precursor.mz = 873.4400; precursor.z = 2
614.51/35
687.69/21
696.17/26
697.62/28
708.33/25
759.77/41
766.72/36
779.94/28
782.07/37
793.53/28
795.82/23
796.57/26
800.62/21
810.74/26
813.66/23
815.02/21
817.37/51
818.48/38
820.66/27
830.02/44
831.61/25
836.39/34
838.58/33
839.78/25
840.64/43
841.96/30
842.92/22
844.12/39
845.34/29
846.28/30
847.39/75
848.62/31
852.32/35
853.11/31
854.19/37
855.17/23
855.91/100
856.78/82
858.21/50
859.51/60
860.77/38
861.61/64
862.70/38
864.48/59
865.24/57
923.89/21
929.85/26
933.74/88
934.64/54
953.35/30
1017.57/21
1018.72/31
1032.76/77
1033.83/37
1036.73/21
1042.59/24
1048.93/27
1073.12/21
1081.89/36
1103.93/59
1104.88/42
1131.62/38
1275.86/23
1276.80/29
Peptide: LTENGQAVDMNVVLDK, 90%
Formula: C73H124N20O27S
Calculated monoisotopic mass: 1744.8665 Da
Precursor error: -0.6 ppm
Backbone bonds with an ion: 6 of 15
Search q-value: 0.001
Stretches of unproven order: E3-Q6, D9-M10, N11-K16
Matched peaks: y6 = 687.69, b7-NH3 = 697.62, y14^2+ = 766.72, b8-NH3 = 796.57, y7-H2O = 800.62, b8 = 813.66, y15^2+ = 817.37, prec-H2O^2+ = 864.48, y8 = 933.74, y8 iso1 = 934.64, y9 = 1032.76, y9 iso1 = 1033.83, b10-NH3 = 1042.59, y10 = 1103.93, y10 iso1 = 1104.88

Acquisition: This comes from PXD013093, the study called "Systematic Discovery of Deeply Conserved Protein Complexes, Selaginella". Species: Selaginella moellendorffii. Protein digestion was performed with trypsin. Instrument used: Orbitrap Fusion Lumos. Fragments were measured at unit resolution, so match them within 0.5 m/z.